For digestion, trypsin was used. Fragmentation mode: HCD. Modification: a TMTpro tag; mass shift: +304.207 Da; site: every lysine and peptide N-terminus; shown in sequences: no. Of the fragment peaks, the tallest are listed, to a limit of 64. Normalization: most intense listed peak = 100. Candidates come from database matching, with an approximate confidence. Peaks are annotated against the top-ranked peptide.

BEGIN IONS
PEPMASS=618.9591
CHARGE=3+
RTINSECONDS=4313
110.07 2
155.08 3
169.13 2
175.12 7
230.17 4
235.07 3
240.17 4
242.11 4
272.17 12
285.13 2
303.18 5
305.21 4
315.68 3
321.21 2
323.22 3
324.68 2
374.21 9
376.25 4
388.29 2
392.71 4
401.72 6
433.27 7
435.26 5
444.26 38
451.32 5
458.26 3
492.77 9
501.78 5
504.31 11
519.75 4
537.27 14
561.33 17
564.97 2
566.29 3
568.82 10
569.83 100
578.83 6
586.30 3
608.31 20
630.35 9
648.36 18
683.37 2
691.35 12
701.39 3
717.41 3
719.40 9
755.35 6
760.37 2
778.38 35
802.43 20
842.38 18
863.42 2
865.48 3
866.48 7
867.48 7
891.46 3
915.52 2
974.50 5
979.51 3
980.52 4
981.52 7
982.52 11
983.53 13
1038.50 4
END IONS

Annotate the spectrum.
y(1)+ = 175.12; y(3)+ = 303.18; tag ion = 305.21; y(4)+ = 374.21; b(1)+ = 376.25; b(2)+ = 433.27; b(3)+ = 504.31; y(10)-H3PO4++ = 519.75; y(5)+ = 537.27; b(4)+ = 561.33; parent-H3PO4+++ = 586.30; y(6)+ = 608.31; b(5)-H2O+ = 630.35; b(5)+ = 648.36; y(7)-CH4SO+ = 691.35; b(6)-H2O+ = 701.39; b(6)+ = 719.40; y(7)+ = 755.35; y(8)-CH4SO+ = 778.38; b(7)-H3PO4+ = 802.43; y(8)+ = 842.38; y(9)-CH4SO+ = 891.46; b(8)-H3PO4+ = 915.52; y(10)-H3PO4+ = 1038.50

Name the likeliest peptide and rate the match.
AGAGSAT[+79.9663]LSM[+15.9949]AYAGAR, firm